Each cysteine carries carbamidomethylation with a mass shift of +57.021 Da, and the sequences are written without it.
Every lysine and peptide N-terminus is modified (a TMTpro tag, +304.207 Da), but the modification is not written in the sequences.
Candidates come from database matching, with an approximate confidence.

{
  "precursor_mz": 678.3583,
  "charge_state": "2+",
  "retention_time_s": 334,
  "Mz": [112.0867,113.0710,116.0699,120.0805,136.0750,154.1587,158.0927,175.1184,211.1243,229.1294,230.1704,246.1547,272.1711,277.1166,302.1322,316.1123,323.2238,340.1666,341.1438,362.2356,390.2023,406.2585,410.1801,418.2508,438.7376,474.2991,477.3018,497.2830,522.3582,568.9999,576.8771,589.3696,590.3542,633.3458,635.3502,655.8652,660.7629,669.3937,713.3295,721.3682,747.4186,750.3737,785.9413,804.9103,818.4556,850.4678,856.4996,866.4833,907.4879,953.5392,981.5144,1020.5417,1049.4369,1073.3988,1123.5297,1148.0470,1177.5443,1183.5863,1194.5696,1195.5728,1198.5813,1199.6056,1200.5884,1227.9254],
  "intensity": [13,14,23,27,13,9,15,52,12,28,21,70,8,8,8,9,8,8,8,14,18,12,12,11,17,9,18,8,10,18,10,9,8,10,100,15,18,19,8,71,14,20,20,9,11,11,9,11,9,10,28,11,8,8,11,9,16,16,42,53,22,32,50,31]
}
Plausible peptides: {"TAEDLFEAR": "near certain"}
Molecular formula: C53[13C]7H95N13[15N]2O20; Error: -2.4 ppm; Share of listed intensity explained: 39%; Bonds covered: 7 of 8; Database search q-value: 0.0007; Protein's organism: Homo sapiens; Measured neutral mass: 1354.702 Da
Labelled peaks:
112.09,imm(R-17)
120.08,imm(F)
158.09,y1-17
175.12,y1
229.13,y2-17
246.15,y2
316.11,int(AED)
390.20,int(LFE)
406.26,b1
477.30,b2
635.35,y5
721.37,b4
750.37,y6
981.51,b6

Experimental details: The sample material stems from Homo sapiens. Conditions of this sample: run type: fraction series; material: spinal cord tissue; extract: high-pH reversed-phase peptide fraction; fraction: 49. The digesting enzyme was trypsin. Instrument and fragmentation method: Orbitrap Astral, HCD.